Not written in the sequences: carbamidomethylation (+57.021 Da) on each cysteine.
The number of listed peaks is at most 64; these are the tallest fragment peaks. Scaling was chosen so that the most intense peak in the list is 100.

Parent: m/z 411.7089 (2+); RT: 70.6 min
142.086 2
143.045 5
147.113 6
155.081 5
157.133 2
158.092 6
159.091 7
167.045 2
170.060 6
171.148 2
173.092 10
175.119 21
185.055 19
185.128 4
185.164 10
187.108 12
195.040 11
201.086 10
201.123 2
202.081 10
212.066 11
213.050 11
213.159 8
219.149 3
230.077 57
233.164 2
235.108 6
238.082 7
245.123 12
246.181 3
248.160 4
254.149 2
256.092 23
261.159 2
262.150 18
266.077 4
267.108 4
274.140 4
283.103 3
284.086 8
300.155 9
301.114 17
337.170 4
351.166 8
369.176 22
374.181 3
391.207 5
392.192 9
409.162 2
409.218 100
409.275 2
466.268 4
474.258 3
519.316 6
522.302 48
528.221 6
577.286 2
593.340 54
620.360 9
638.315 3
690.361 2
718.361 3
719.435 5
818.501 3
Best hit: DNALFSR (confidence 99%)
Modifications: none; Calculated monoisotopic mass: 821.4032 Da; Precursor error: +0.1 ppm; Backbone bonds with an ion: 5 of 6; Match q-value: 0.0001; Taxon: Bdellovibrio bacteriovorus
Annotation:
142.086 2 ?
143.045 5 ?
147.113 6 ?
155.081 5 ?
157.133 2 internal-AL-CO
158.092 6 y_1-NH3
159.091 7 ?
167.045 2 ?
170.060 6 ?
171.148 2 ?
173.092 10 ?
175.119 21 y_1
185.055 19 ?
185.128 4 internal-AL
185.164 10 ?
187.108 12 ?
195.040 11 ?
201.086 10 ?
201.123 2 ?
202.081 10 a_2
212.066 11 b_2-H2O
213.050 11 b_2-NH3
213.159 8 ?
219.149 3 ?
230.077 57 b_2
233.164 2 internal-LF-CO
235.108 6 internal-FS
238.082 7 ?
245.123 12 y_2-NH3
246.181 3 ?
248.160 4 ?
254.149 2 ?
256.092 23 ?
261.159 2 internal-LF
262.150 18 y_2
266.077 4 ?
267.108 4 ?
274.140 4 ?
283.103 3 b_3-H2O
284.086 8 b_3-NH3
300.155 9 ?
301.114 17 b_3
337.170 4 ?
351.166 8 ?
369.176 22 ?
374.181 3 ?
391.207 5 y_3-H2O
392.192 9 y_3-NH3
409.162 2 ?
409.218 100 y_3
409.275 2 ?
466.268 4 ?
474.258 3 ?
519.316 6 ?
522.302 48 y_4
528.221 6 ?
577.286 2 ?
593.340 54 y_5
620.360 9 ?
638.315 3 ?
690.361 2 y_6-NH3
718.361 3 ?
719.435 5 ?
818.501 3 ?

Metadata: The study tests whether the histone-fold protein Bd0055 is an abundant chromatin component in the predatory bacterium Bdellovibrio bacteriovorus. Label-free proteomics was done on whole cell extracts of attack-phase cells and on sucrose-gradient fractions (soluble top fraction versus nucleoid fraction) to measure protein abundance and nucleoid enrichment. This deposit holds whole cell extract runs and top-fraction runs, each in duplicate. Recorded for this sample: organism: Bdellovibrio bacteriovorus; material: cells; extract: whole cell extract; method: Q Exactive, HCD, 120 min gradient. Proteins were proteolysed with trypsin. The data were collected using HCD fragmentation.